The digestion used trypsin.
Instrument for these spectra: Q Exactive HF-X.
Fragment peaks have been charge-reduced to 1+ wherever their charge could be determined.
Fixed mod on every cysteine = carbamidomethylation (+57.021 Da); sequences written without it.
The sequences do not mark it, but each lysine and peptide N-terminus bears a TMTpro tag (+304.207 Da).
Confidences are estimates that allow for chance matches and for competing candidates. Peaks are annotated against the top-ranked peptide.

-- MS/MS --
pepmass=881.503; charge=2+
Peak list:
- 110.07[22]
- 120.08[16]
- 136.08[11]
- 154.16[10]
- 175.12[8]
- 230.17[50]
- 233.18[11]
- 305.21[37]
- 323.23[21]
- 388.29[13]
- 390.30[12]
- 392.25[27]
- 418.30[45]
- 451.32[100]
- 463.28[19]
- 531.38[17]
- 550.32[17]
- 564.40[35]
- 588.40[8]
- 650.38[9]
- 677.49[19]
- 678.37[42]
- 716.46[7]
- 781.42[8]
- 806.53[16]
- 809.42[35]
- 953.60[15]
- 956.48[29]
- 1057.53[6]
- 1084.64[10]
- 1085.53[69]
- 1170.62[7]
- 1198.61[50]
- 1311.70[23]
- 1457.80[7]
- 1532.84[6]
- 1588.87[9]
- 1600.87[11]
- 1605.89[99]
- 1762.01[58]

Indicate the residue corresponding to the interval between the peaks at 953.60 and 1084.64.
Measured gap 131.04 versus residue mass 131.04: a match to methionine (M).

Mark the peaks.
451.32 (y1+ +K) | 564.40 (y2+ +I) | 677.49 (y3+ +L) | 806.53 (y4+ +E) | 953.60 (y5+ +F) | 1084.64 (y6+ +M) | 392.25 (b1+ +S) | 463.28 (b2+ +A) | 550.32 (b3+ +S) | 678.37 (b4+ +Q) | 809.42 (b5+ +M) | 956.48 (b6+ +F) | 1085.53 (b7+ +E) | 1198.61 (b8+ +L) | 1311.70 (b9+ +I) | 650.38 (a4+) | 781.42 (a5+) | 1057.53 (a7+) | 1170.62 (a8+) | 1762.01 (parent+) | 120.08 (Imm-F) | 305.21 (cleaved tag)

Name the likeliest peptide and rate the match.
SASQMFELIK - 99%

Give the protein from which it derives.
Disheveled-associated activator of morphogenesis 2 (LOC103064625, A0A9F3W0I6), residues 299 to 308.

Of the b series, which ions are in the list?
b1, b2, b3, b4, b5, b6, b7, b8 and b9.